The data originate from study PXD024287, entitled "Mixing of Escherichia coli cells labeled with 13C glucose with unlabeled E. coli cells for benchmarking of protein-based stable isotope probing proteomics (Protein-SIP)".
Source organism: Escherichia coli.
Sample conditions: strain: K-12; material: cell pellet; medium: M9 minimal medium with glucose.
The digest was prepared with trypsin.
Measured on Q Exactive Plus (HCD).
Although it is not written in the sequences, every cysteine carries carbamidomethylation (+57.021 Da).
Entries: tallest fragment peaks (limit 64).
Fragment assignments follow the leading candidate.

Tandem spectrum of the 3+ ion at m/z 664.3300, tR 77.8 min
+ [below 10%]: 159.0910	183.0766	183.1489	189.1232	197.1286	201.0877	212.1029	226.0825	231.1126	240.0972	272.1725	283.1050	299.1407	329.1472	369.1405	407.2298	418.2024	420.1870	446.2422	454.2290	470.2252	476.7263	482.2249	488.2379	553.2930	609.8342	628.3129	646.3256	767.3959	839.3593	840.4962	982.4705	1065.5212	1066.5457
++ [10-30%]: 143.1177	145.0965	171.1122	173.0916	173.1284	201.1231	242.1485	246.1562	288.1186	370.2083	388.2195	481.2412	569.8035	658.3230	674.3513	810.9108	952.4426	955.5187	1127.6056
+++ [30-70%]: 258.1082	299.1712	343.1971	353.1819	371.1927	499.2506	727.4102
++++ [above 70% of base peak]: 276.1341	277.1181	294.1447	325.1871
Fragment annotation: 553.2930 y9++; 609.8342 y10++; 674.3513 y11++; 767.3959 y12++; 810.9108 y13++; 628.3129 y5-NH3; 226.0825 b2-NH3; 658.3230 parent-H2O+++; 159.0910 Imm-W
Proposed peptide: QNQSWEIVVFDEQGRR
Estimated confidence: very likely
Monoisotopic mass: 1989.9657 Da
Matched intensity: 7%
Bond coverage: 5 of 15
Protein match: Proofreading thioesterase EntH (entH, P0A8Y8)
Location: 110-125
Species: Escherichia coli
Observed mass: 1989.968 Da
Order not shown by the fragments: Q1-Q3, V8-R16
Probable co-eluting peptide: TVTADIPIVGDAR (2+, m/z 664.36): 201.1231 b2; 246.1562 y2; 418.2024 y4; 488.2379 b5; 727.4102 y7; 840.4962 y8; 955.5187 y9; 1127.6056 y11